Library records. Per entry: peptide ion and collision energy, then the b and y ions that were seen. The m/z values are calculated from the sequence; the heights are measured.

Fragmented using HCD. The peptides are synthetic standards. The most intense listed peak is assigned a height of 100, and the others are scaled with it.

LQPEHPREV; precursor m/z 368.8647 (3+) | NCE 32
-----
[242.150,6] b2
[250.645,1] y4++
[319.174,19] y5++
[383.696,3] y6++
[403.230,7] y3
[432.222,10] y7++
[500.283,100] y4
[637.342,35] y5
[766.384,24] y6
-----

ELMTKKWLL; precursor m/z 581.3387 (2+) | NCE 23
-----
[132.102,12] y1
[243.134,83] b2
[245.186,28] y2
[374.174,17] b3
[431.265,7] y3
[460.275,93] y7++
[475.222,5] b4
[515.791,100] b8++
[516.817,66] y8++
[559.360,18] y4
[687.455,28] y5
[731.412,15] b6
[788.503,76] y6
[917.491,20] b7
[919.543,93] y7
[1030.575,12] b8
-----

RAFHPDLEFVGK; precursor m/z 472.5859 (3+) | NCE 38
-----
[147.113,16] y1
[204.134,36] y2
[228.146,6] b2
[256.640,7] b4++
[303.203,11] y3
[305.166,1] b5++
[362.680,100] b6++
[375.214,33] b3
[419.222,30] b7++
[450.271,9] y4
[452.742,3] y8++
[483.743,47] b8++
[512.273,78] b4
[557.277,5] b9++
[579.314,4] y5
[692.398,4] y6
[724.353,11] b6
[807.425,7] y7
[837.437,3] b7
[966.479,12] b8
[1113.548,2] b9
-----

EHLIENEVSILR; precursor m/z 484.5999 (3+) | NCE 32
-----
[175.119,14] y1
[267.109,14] b2
[288.203,14] y2
[380.193,23] b3
[401.287,16] y3
[433.206,2] b7++
[488.319,100] y4
[493.277,11] b4
[587.388,22] y5
[622.320,11] b5
[716.430,2] y6
[736.362,13] b6
[865.405,24] b7
-----

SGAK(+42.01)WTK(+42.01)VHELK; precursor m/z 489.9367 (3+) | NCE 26
-----
[145.061,32] b2
[147.113,11] y1
[216.098,13] b3
[260.197,18] y2
[263.653,3] y4++
[313.187,4] y5++
[386.203,22] b4
[389.239,7] y3
[398.240,8] y6++
[448.764,32] y7++
[526.298,23] y4
[540.285,3] b9++
[541.803,100] y8++
[572.283,8] b5
[604.807,8] b10++
[625.367,21] y5
[626.856,74] y9++
[661.349,1] b11++
[662.375,39] y10++
[673.330,3] b6
[690.885,28] y11++
[795.472,16] y6
[843.436,2] b7
[896.520,21] y7
[1082.599,12] y8
-----

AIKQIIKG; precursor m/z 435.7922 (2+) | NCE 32
-----
[185.128,19] b2
[204.134,100] y2
[313.223,8] b3
[317.218,23] y3
[343.732,37] y6++
[400.274,12] y7++
[430.302,18] y4
[441.282,36] b4
[554.366,47] b5
[558.361,33] y5
[667.450,13] b6
[686.456,86] y6
[799.540,3] y7
-----

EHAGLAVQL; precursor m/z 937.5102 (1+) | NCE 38
-----
[260.160,7] y2
[267.109,100] b2
[338.146,62] b3
[395.167,48] b4
[508.251,38] b5
[579.289,34] b6
[678.357,5] b7
-----

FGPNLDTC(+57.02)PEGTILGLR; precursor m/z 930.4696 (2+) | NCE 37
-----
[175.119,21] y1
[205.097,2] b2
[288.203,4] y2
[345.224,15] y3
[416.193,5] b4
[458.309,9] y4
[478.282,2] y9++
[529.277,5] b5
[558.298,3] y10++
[571.393,7] y5
[672.440,5] y6
[729.462,36] y7
[858.504,6] y8
[955.557,100] y9
[1115.588,40] y10
[1216.635,69] y11
[1331.662,61] y12
[1444.746,16] y13
[1558.789,10] y14
-----

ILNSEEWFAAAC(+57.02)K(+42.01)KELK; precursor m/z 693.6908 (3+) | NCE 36
-----
[147.113,28] y1
[227.175,38] b2
[260.197,17] y2
[341.218,6] b3
[389.239,7] y3
[424.239,6] y6++
[459.758,5] y7++
[495.276,5] y8++
[517.334,18] y4
[530.795,7] y9++
[604.329,7] y10++
[687.440,16] y5
[697.368,15] y11++
[761.890,6] y12++
[847.471,37] y6
[869.927,7] y14++
[918.508,57] y7
[926.949,5] y15++
[989.545,74] y8
[1060.582,100] y9
[1207.650,68] y10
[1393.730,19] y11
[1522.772,6] y12
-----

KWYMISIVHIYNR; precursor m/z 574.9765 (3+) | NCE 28
-----
[175.119,18] y1
[315.182,12] b2
[351.688,48] y5++
[401.222,15] y6++
[452.225,33] y3
[478.245,3] b3
[501.280,18] y8++
[557.822,27] y9++
[565.309,61] y4
[579.810,21] b9++
[623.342,42] y10++
[636.352,6] b10++
[702.368,79] y5
[704.874,100] y11++
[797.914,76] y12++
[801.437,36] y6
[809.401,18] b6
[914.521,6] y7
[922.486,18] b7
[1001.553,33] y8
[1021.554,15] b8
[1114.637,12] y9
[1245.677,6] y10
-----